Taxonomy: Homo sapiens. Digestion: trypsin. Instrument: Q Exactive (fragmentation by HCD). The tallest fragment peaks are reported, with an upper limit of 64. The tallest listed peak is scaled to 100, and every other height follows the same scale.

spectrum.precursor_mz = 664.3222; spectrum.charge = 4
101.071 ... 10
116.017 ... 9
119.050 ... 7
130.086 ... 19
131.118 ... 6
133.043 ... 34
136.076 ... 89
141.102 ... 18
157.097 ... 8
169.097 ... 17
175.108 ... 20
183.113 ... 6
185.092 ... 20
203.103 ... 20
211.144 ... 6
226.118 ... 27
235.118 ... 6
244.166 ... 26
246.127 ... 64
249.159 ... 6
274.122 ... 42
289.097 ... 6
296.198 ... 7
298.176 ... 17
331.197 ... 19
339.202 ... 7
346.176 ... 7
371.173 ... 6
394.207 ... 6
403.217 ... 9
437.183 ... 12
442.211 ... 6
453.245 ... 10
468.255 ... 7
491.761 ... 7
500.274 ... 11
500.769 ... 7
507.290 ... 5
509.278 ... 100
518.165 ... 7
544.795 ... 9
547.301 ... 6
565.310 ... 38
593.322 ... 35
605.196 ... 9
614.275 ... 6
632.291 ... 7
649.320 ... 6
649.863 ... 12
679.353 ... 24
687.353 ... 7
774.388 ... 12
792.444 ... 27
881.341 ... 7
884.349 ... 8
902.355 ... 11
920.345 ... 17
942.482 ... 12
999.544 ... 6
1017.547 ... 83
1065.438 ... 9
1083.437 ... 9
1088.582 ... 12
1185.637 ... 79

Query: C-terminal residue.
That is lysine (K).

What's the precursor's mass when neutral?
The m/z less the proton mass (1.00728), all multiplied by 4, is 2653.260 Da.

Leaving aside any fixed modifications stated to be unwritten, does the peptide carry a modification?
Yes - deamidation on N5, carbamidomethylation on C8 and carbamidomethylation on C12.

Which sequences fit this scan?
TTLSN[Deamidated]GGC[Carbamidomethyl]QYLC[Carbamidomethyl]LPAPQINPHSPK (confidence 0.90)

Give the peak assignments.
101.071 → imm Q
130.086 → y1-17
133.043 → imm C(cam)
136.076 → imm Y
141.102 → int. PA-28
157.097 → y3-18^2
169.097 → int. PA
175.108 → a2
185.092 → b2-18
203.103 → b2
211.144 → int. LP
226.118 → y4-17^2
235.118 → int. PH
244.166 → y2
246.127 → int. LC[Carbamidomethyl]-28
274.122 → int. LC[Carbamidomethyl]
289.097 → int. C[Carbamidomethyl]Q
298.176 → b3-18
331.197 → y3
339.202 → int. PQI
371.173 → int. C[Carbamidomethyl]LP
394.207 → int. PAPQ
403.217 → b4
437.183 → int. YLC[Carbamidomethyl]
442.211 → int. C[Carbamidomethyl]LPA
453.245 → int. PQIN
468.255 → y4
500.274 → y9-18^2
500.769 → y9-17^2
507.290 → int. PAPQI
509.278 → y9^2
544.795 → y10^2
547.301 → y5-18
565.310 → y5
593.322 → y11^2
614.275 → b7-18
632.291 → b7
649.863 → y12^2
679.353 → y6
687.353 → int. PQINPH
792.444 → y7
999.544 → y9-18
1017.547 → y9
1065.438 → b10-18
1083.437 → b10
1088.582 → y10
1185.637 → y11